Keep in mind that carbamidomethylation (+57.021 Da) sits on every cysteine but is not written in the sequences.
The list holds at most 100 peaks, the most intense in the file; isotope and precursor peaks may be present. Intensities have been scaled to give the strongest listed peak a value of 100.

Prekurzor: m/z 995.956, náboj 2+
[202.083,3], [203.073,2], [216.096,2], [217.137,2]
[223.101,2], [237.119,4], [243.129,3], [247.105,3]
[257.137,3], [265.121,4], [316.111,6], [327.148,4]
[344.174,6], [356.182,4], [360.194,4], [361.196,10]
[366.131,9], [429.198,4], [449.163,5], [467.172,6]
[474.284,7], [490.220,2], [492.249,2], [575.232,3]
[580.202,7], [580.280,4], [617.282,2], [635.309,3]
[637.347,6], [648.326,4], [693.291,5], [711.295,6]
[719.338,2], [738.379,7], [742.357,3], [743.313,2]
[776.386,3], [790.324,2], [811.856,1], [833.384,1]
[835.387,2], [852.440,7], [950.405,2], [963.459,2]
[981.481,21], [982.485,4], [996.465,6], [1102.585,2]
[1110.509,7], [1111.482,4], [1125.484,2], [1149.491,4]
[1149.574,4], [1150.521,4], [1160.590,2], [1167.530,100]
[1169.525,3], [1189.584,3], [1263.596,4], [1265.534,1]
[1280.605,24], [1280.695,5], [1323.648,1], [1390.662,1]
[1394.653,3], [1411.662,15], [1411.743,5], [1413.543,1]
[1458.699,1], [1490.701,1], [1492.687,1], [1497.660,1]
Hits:
1. ITYSDMIGEENTYLWR - 90%
Mods: none; Chemical formula: C89H131N21O29S; Matched intensity: 65%; Bonds covered: 10 of 15; Residues the ladder does not order: I1-D5, W15-R16
Ions assigned:
216.096: NT internal
316.111: GEE internal
344.174: y2-NH3
360.194: b3-H2O
361.196: y2
429.198: IGEE internal
467.172: TYSD internal
474.284: y3
637.347: y4
693.291: b6-H2O
711.295: b6
738.379: y5
852.440: y6
963.459: y7-H2O
981.481: y7
982.485: y7 M+1
1110.509: y8
1150.521: y9-NH3
1167.530: y9
1263.596: y10-NH3
1280.605: y10
1394.653: y11-NH3
1411.662: y11

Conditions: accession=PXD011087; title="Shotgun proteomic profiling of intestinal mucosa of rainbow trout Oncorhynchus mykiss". The origin of the sample is Oncorhynchus mykiss. Conditions of this sample: material: posterior intestinal mucosa; treatment: Yersinia ruckeri biotype 2 (A7959-11) bath exposure; time: 3 days post exposure; extract: FASP tryptic digest. Enzymatic digestion was performed using trypsin. The mass spectrometer was TripleTOF 5600.